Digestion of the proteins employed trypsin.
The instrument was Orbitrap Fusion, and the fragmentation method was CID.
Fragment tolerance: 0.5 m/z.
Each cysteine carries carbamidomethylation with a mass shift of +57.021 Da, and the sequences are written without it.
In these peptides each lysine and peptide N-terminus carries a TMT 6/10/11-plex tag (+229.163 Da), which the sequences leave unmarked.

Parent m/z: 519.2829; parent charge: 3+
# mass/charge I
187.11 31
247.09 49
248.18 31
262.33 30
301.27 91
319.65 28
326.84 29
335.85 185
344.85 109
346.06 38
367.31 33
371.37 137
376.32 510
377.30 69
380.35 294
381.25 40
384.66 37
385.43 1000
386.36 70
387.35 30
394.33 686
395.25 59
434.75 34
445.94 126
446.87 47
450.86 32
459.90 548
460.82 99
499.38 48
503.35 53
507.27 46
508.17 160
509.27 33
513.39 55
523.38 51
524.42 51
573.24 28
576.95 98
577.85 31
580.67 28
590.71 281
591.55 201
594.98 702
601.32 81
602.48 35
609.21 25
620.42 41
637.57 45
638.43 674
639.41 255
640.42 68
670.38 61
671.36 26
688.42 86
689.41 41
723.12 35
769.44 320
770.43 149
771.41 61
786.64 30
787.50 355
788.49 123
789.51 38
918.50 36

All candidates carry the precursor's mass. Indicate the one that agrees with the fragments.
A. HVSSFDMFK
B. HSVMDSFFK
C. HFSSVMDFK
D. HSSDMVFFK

The answer is C.

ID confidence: 0.99
Fragment assignments: y1 at 376.32 | y2 at 523.38 | y3 at 638.43 | y4 at 769.44 | y4 2+ at 385.43 | y5 2+ at 434.75 | b1 at 367.31 | b3 at 601.32 | b3 2+ at 301.27 | b4 at 688.42 | b4 2+ at 344.85 | b5 at 787.50 | b5 2+ at 394.33 | b6 at 918.50 | b6 2+ at 459.90 | b8 2+ at 590.71 | y3-H2O at 620.42 | b4-H2O at 670.38 | b4-H2O 2+ at 335.85 | y1 iso1 at 377.30 | b3 iso1 at 602.48 | y3 iso1 at 639.41 | b4-H2O iso1 at 671.36 | b4 iso1 at 689.41 | y4 iso1 at 770.43 | b5 iso1 at 788.49